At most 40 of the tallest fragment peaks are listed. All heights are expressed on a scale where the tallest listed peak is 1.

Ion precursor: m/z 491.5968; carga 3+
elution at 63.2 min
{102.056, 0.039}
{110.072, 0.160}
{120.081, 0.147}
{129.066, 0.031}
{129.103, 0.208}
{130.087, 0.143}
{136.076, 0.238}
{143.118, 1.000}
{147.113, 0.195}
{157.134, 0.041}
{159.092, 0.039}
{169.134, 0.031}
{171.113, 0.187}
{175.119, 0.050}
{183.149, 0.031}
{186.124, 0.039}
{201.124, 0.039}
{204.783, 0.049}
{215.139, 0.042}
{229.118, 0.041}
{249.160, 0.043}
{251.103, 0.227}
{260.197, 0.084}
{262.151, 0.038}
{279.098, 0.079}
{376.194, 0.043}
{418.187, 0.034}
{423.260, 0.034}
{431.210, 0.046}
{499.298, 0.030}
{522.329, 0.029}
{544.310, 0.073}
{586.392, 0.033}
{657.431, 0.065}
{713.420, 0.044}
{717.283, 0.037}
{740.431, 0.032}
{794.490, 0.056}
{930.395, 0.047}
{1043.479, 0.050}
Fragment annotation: 102.056 (imm(E)), 110.072 (imm(H)), 129.103 (y1-H2O), 130.087 (y1-NH3), 136.076 (imm(Y)), 143.118 (a2), 147.113 (y1), 171.113 (b2), 201.124 (ID-CO internal), 229.118 (ID internal), 251.103 (DY-CO internal), 260.197 (y2), 279.098 (DY internal), 586.392 (y5), 657.431 (y6), 794.490 (y7)
Top hit: GIDYETHAVNLLK [very strong, 99%]
Chemical formula: C66H105N17O21
Monoisotopic mass: 1471.7671 Da
Mass error: +1.0 ppm
Explained intensity: 72%
Cleavages seen: 6 of 12
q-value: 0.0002
Order not fixed by the main ion series: G1-I2, D3-T6, V9-L11

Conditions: The peptides result from digestion with trypsin. Measurements were performed with Q Exactive as the instrument.